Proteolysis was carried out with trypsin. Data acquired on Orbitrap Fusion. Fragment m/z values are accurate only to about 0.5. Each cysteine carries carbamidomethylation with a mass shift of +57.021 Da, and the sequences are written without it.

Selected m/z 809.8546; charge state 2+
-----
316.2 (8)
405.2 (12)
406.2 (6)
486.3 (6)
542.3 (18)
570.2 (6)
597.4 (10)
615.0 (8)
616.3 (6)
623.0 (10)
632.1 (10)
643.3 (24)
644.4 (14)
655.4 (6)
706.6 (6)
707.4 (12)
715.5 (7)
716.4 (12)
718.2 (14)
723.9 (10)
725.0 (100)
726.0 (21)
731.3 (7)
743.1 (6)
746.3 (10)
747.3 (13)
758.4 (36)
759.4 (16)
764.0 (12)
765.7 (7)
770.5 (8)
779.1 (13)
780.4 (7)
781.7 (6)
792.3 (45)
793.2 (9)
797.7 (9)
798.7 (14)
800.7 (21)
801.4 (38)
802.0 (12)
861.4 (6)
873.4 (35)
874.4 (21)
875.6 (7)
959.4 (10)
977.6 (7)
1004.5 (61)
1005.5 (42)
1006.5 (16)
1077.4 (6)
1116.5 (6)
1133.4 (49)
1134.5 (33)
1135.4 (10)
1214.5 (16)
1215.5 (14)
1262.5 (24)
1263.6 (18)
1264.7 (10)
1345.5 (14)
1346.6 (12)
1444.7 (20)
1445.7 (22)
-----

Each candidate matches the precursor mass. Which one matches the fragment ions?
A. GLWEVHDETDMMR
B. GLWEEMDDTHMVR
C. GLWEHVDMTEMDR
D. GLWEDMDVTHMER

Answer: B (GLWEEMDDTHMVR). Matching the b and y ions to the spectrum gives 7 for A, 19 for B, 8 for C and 7 for D.

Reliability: almost certain
Peak identities:
725.0  y11^2+
1004.5  y8
1133.4  y9
1005.5  y8 13C
758.4  y6
873.4  y7
1134.5  y9 13C
1262.5  y10
643.3  y5
1445.7  b12 13C
874.4  y7 13C
1444.7  b12
1263.6  y10 13C
542.3  y4
1214.5  b10
759.4  y6 13C
1215.5  b10 13C
1345.5  b11
1346.6  b11 13C
405.2  y3
597.4  b5-H2O
746.3  b6
632.1  y10^2+
623.0  y10-H2O^2+
486.3  b4
1077.4  b9
1116.5  y9-NH3
861.4  b7